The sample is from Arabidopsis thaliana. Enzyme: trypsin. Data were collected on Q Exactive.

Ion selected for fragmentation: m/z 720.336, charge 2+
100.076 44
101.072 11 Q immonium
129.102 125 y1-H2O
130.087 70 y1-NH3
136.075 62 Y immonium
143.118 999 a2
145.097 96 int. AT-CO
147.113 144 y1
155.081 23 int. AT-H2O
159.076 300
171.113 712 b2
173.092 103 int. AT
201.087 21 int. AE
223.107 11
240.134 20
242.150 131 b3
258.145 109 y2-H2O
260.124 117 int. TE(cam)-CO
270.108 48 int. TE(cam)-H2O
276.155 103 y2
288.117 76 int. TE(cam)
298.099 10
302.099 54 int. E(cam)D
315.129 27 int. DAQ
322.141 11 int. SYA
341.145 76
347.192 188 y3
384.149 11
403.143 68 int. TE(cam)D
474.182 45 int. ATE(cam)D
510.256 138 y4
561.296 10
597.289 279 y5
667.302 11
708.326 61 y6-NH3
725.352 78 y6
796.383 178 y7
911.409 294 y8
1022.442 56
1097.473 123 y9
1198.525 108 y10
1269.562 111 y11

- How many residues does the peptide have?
  Residue count: 13.

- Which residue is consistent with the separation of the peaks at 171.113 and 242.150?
  Observed 71.037, residue mass 71.037, matched to alanine (A).

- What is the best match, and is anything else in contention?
  AVATE(cam)DAQSYAEK
Assignment confidence: probable
Not ruled out: nothing close

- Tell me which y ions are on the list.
  y1, y2, y3, y4, y5, y6, y7, y8, y9, y10 and y11.

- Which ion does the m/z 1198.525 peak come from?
  The ion y10 gives the peak at m/z 1198.525; it corresponds to the last 10 residues (TEDAQSYAEK), charge 1+.

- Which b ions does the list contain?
  b2 and b3.